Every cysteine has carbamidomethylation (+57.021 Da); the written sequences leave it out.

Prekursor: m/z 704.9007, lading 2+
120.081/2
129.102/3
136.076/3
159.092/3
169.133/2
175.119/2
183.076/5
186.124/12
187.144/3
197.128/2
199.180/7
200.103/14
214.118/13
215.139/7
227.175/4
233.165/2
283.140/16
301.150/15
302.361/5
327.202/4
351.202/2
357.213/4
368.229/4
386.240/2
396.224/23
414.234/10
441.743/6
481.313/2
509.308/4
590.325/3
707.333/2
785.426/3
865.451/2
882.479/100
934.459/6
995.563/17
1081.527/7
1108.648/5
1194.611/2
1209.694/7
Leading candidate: AQTIIPGGVNSPVR
Certainty: 90%
Not ruled out: none
PTMs: none
Elemental formula: C61H105N19O19
Monoisotopic mass: 1407.7834 Da
Matched intensity: 83%
Source protein: Glutamate-1-semialdehyde 2,1-aminomutase (hemL, Q5ZVA6)
Position in protein: 11-24
Measured neutral mass: 1407.787 Da
Residues whose order the peaks leave open: A1-Q2, G7-V13
Peak annotations:
169.133,internal PV-CO
175.119,y1
183.076,b2-NH3
186.124,internal VN-CO
187.144,internal TI-CO
197.128,internal PV
199.180,internal II-CO
200.103,b2
214.118,internal VN
215.139,internal TI
227.175,internal II
283.140,b3-H2O
301.150,b3
386.240,a4
396.224,b4-H2O
414.234,b4
441.743,y9++
509.308,b5-H2O
785.426,y8
865.451,y9-NH3
882.479,y9
995.563,y10
1108.648,y11
1209.694,y12

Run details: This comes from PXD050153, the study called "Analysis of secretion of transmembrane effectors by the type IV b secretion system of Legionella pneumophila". Organism(s): Legionella pneumophila. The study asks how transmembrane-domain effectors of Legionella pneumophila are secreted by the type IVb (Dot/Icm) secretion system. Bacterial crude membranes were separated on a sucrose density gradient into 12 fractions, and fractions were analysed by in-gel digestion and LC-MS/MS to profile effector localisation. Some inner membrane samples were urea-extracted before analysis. Proteins were digested with trypsin. MS instrument: Q Exactive | fragmentation: HCD.